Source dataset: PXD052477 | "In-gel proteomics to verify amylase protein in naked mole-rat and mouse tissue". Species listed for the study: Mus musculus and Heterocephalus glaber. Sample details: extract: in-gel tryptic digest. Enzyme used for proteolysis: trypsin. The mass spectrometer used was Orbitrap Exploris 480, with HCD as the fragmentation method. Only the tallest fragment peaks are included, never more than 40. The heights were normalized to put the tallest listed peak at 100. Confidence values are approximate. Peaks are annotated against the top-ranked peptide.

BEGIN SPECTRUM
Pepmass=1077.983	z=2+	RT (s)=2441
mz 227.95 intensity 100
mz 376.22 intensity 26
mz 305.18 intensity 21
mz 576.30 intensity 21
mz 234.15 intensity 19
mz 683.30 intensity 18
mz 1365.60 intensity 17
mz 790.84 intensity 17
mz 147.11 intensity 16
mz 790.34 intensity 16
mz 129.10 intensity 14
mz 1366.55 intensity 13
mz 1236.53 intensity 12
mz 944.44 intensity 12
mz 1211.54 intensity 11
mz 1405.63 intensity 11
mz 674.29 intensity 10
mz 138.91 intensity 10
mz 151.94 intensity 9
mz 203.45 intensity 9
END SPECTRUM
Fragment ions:
  147.11 y1
  234.15 y2
  305.18 y3
  376.22 y4
  576.30 y6
  1211.54 y11
  944.44 b7
  1236.53 b9
  1365.60 b10
  683.30 b10 2+
  790.34 b12 2+
  129.10 y1-H2O
  674.29 y7-NH3
  790.84 b12 2+ isotope
Peptide: NFFTRYDYEEVDAEAASK (prob. 90%)
Modifications: none
Chemical formula: C96H135N23O34
Intensity explained: 60%
Bond coverage: 8 of 17
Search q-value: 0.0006
Precursor neutral mass: 2153.951 Da